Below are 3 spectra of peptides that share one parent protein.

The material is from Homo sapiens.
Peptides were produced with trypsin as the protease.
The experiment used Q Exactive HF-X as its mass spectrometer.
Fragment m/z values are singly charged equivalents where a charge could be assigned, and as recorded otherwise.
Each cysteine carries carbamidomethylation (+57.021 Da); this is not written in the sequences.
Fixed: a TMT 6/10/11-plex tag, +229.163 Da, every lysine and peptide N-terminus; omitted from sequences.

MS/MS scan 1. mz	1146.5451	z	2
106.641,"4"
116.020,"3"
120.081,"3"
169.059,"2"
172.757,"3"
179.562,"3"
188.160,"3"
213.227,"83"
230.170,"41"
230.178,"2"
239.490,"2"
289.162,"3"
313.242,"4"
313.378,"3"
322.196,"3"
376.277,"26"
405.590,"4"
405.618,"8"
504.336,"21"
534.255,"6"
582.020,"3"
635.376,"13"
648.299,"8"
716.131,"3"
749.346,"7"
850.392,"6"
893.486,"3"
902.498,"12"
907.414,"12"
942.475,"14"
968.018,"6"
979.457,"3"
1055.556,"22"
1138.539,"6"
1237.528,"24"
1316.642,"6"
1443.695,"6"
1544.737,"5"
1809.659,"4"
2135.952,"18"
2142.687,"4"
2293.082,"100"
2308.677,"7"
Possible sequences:
  GSCNTTGAGSDICFMQK 0.99
Explained peaks:
106.641,"4" <?>
116.020,"3" <?>
120.081,"3" <F immonium>
169.059,"2" <?>
172.757,"3" <?>
179.562,"3" <?>
188.160,"3" <?>
213.227,"83" <?>
230.170,"41" <intact tag>
230.178,"2" <?>
239.490,"2" <?>
289.162,"3" <?>
313.242,"4" <?>
313.378,"3" <?>
322.196,"3" <?>
376.277,"26" <y1>
405.590,"4" <?>
405.618,"8" <?>
504.336,"21" <y2>
534.255,"6" <b3>
582.020,"3" <?>
635.376,"13" <y3>
648.299,"8" <b4>
716.131,"3" <?>
749.346,"7" <b5>
850.392,"6" <b6>
893.486,"3" <?>
902.498,"12" <?>
907.414,"12" <b7>
942.475,"14" <y5>
968.018,"6" <?>
979.457,"3" <?>
1055.556,"22" <y6>
1138.539,"6" <?>
1237.528,"24" <b11>
1316.642,"6" <?>
1443.695,"6" <?>
1544.737,"5" <?>
1809.659,"4" <?>
2135.952,"18" <?>
2142.687,"4" <?>
2293.082,"100" <?>
2308.677,"7" <?>

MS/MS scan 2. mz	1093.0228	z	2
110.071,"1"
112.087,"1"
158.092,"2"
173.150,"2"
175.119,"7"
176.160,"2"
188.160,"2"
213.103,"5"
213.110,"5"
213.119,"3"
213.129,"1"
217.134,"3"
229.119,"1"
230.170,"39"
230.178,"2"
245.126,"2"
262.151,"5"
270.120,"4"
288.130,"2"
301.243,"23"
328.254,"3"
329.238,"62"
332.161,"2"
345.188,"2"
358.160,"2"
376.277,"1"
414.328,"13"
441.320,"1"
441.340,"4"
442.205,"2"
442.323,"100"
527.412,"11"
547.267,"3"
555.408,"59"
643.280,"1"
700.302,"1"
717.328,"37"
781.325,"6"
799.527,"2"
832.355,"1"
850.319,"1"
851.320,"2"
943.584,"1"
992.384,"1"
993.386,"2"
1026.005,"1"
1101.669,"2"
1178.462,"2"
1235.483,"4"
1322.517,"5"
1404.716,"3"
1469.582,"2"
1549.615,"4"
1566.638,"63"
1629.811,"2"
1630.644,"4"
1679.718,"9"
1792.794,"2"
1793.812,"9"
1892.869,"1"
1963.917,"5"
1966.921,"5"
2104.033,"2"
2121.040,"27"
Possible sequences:
  VIIPFSGWCDGNSNM(ox)SR 0.99
Explained peaks:
110.071,"1" <?>
112.087,"1" <R-NH3 immonium>
158.092,"2" <y1-NH3>
173.150,"2" <?>
175.119,"7" <y1>
176.160,"2" <?>
188.160,"2" <?>
213.103,"5" <?>
213.110,"5" <?>
213.119,"3" <?>
213.129,"1" <?>
217.134,"3" <?>
229.119,"1" <?>
230.170,"39" <intact tag>
230.178,"2" <?>
245.126,"2" <y2-NH3>
262.151,"5" <y2>
270.120,"4" <?>
288.130,"2" <?>
301.243,"23" <a1>
328.254,"3" <?>
329.238,"62" <b1>
332.161,"2" <internal PFS>
345.188,"2" <y3-CH4SO>
358.160,"2" <?>
376.277,"1" <?>
414.328,"13" <a2>
441.320,"1" <?>
441.340,"4" <?>
442.205,"2" <?>
442.323,"100" <b2>
527.412,"11" <a3>
547.267,"3" <?>
555.408,"59" <b3>
643.280,"1" <?>
700.302,"1" <?>
717.328,"37" <y7-CH4SO>
781.325,"6" <y7>
799.527,"2" <b5>
832.355,"1" <y8-CH4SO>
850.319,"1" <?>
851.320,"2" <?>
943.584,"1" <b7>
992.384,"1" <y9-CH4SO>
993.386,"2" <?>
1026.005,"1" <?>
1101.669,"2" <?>
1178.462,"2" <y10-CH4SO>
1235.483,"4" <y11-CH4SO>
1322.517,"5" <y12-CH4SO>
1404.716,"3" <b10>
1469.582,"2" <y13-CH4SO>
1549.615,"4" <?>
1566.638,"63" <y14-CH4SO>
1629.811,"2" <?>
1630.644,"4" <y14>
1679.718,"9" <y15-CH4SO>
1792.794,"2" <?>
1793.812,"9" <?>
1892.869,"1" <?>
1963.917,"5" <?>
1966.921,"5" <?>
2104.033,"2" <?>
2121.040,"27" <?>

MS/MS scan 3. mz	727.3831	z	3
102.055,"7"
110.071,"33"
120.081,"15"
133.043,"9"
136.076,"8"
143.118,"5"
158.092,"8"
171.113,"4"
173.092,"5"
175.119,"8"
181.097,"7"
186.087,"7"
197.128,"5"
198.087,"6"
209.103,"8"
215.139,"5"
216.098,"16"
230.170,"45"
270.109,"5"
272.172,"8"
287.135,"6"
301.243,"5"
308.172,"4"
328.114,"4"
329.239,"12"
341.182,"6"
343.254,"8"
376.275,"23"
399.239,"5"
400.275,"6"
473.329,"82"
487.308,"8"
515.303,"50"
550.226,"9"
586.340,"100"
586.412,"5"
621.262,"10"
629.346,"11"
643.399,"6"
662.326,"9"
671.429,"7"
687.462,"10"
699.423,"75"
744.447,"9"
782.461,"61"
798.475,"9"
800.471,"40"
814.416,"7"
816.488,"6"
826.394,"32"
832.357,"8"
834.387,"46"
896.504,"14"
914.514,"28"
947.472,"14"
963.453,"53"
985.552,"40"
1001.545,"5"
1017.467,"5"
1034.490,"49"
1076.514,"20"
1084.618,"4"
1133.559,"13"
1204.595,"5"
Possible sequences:
  ICSEDIECSGLTIPK 0.99
Explained peaks:
102.055,"7" <E immonium>
110.071,"33" <?>
120.081,"15" <?>
133.043,"9" <C(cam) immonium>
136.076,"8" <?>
143.118,"5" <?>
158.092,"8" <?>
171.113,"4" <?>
173.092,"5" <?>
175.119,"8" <?>
181.097,"7" <?>
186.087,"7" <?>
197.128,"5" <?>
198.087,"6" <?>
209.103,"8" <?>
215.139,"5" <?>
216.098,"16" <?>
230.170,"45" <intact tag>
270.109,"5" <?>
272.172,"8" <?>
287.135,"6" <?>
301.243,"5" <?>
308.172,"4" <?>
328.114,"4" <?>
329.239,"12" <?>
341.182,"6" <?>
343.254,"8" <b1>
376.275,"23" <y1>
399.239,"5" <?>
400.275,"6" <?>
473.329,"82" <y2>
487.308,"8" <?>
515.303,"50" <?>
550.226,"9" <?>
586.340,"100" <?>
586.412,"5" <y3>
621.262,"10" <?>
629.346,"11" <?>
643.399,"6" <?>
662.326,"9" <?>
671.429,"7" <?>
687.462,"10" <y4>
699.423,"75" <?>
744.447,"9" <?>
782.461,"61" <?>
798.475,"9" <?>
800.471,"40" <?>
814.416,"7" <?>
816.488,"6" <?>
826.394,"32" <?>
832.357,"8" <?>
834.387,"46" <b5>
896.504,"14" <?>
914.514,"28" <?>
947.472,"14" <b6>
963.453,"53" <?>
985.552,"40" <?>
1001.545,"5" <?>
1017.467,"5" <?>
1034.490,"49" <?>
1076.514,"20" <b7>
1084.618,"4" <?>
1133.559,"13" <?>
1204.595,"5" <?>

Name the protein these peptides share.
Plakophilin-1 (PKP1, Q13835).

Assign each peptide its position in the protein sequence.
GSCNTTGAGSDICFMQK (133-149), ICSEDIECSGLTIPK (235-249), VIIPFSGWCDGNSNMSR (379-395).

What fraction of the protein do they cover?
Coverage by residue: 49 of 747 (7%).